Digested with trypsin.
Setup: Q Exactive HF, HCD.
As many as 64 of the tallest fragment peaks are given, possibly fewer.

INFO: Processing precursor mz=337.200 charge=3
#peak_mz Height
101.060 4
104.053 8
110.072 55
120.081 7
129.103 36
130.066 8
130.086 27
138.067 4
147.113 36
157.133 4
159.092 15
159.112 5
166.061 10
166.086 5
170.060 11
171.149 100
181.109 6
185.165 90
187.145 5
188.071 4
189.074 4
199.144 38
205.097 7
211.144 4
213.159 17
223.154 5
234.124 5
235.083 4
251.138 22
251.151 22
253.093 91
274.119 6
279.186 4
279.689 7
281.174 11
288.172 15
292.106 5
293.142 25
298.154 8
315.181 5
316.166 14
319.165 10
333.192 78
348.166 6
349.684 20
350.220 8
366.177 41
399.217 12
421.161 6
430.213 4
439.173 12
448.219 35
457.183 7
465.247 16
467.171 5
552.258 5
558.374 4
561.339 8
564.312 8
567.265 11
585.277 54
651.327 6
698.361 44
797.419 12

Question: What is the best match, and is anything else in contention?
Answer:
* IVVIHDWK (0.99)

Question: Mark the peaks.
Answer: 110.072 -> immonium H; 129.103 -> y1-H2O+; 130.086 -> y1-NH3+; 147.113 -> y1+; 159.092 -> immonium W; 171.149 -> internal-VV-CO; 185.165 -> a2+; 199.144 -> internal-VV; 213.159 -> b2+; 223.154 -> internal-IH-CO; 251.151 -> internal-IH; 253.093 -> internal-HD; 293.142 -> y4++; 315.181 -> y2-H2O+; 316.166 -> y2-NH3+; 333.192 -> y2+; 349.684 -> y5++; 350.220 -> internal-VIH; 366.177 -> internal-IHD; 399.217 -> y6++; 430.213 -> y3-H2O+; 439.173 -> internal-HDW; 448.219 -> y3+; 465.247 -> internal-VIHD; 552.258 -> internal-IHDW; 567.265 -> y4-H2O+; 585.277 -> y4+; 698.361 -> y5+

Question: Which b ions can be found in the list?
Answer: b2.

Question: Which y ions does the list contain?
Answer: y1, y2, y3, y4, y5 and y6.

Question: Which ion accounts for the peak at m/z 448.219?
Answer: You are looking at y3+ at m/z 448.219, which corresponds to the last 3 residues (DWK), charge 1+.